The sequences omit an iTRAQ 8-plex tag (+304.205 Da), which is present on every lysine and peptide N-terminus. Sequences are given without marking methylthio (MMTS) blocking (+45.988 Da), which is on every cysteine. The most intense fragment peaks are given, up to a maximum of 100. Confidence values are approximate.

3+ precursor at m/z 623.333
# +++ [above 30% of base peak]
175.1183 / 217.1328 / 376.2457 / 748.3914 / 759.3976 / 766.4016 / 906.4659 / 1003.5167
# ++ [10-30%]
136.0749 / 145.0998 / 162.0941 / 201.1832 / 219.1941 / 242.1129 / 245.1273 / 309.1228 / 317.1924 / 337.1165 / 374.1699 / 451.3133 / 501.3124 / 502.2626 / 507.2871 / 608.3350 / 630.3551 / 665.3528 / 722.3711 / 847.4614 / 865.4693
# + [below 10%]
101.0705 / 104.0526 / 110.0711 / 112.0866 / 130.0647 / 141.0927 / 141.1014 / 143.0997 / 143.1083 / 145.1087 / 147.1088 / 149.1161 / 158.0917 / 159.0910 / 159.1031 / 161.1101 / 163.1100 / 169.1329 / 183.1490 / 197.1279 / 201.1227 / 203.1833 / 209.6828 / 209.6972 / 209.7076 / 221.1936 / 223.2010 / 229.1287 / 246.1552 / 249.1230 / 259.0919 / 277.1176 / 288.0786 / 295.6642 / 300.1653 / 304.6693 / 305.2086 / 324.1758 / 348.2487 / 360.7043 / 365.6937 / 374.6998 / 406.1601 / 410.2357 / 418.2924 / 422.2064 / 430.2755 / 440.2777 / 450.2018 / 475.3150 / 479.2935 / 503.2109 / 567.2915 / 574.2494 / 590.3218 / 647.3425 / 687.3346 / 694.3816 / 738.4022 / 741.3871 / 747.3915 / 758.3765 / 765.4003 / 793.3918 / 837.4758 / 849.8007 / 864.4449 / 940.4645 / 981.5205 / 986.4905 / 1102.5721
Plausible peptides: {"AMTGTVPFEEALAAR": "99%"}
Formula: C75[13C]7H134N21[15N]O25S
Calculated mass: 1866.9816 Da
Intensity explained: 67%
Cleavages seen: 14 of 14
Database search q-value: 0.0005
Precursor neutral mass: 1866.977 Da
Peak identities: 175.1183 [y1]; 246.1552 [y2]; 317.1924 [y3]; 430.2755 [y4]; 501.3124 [y5]; 630.3551 [y6]; 759.3976 [y7]; 906.4659 [y8]; 1003.5167 [y9]; 502.2626 [y9²⁺]; 376.2457 [b1]; 507.2871 [b2]; 608.3350 [b3]; 665.3528 [b4]; 766.4016 [b5]; 865.4693 [b6]; 158.0917 [y1-NH3]; 229.1287 [y2-NH3]; 300.1653 [y3-NH3]; 741.3871 [y7-H2O]; 986.4905 [y9-NH3]; 590.3218 [b3-H2O]; 647.3425 [b4-H2O]; 748.3914 [b5-H2O]; 847.4614 [b6-H2O]; 479.2935 [a2]; 837.4758 [a6]; 169.1329 [VP-CO internal]; 197.1279 [VP internal]; 201.1227 [TV internal]; 217.1328 [PF-CO internal]; 245.1273 [PF internal]; 249.1230 [FE-CO internal]; 259.0919 [EE internal]; 277.1176 [FE internal]; 374.1699 [PFE internal]; 406.1601 [FEE internal]; 503.2109 [PFEE internal]; 574.2494 [PFEEA internal]; 687.3346 [PFEEAL internal]; 104.0526 [immonium M]; 112.0866 [immonium R-NH3]

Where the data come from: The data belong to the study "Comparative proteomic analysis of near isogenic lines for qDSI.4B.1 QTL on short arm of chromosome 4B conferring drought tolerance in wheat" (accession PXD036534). The origin of the sample is Triticum aestivum. Recorded for this sample: strain: near-isogenic line pair qDSI.4B.1-8; material: flag leaf; time: 7 days after anthesis; fraction: 8. Peptides were produced with trypsin as the protease. Instrument = Q Exactive HF.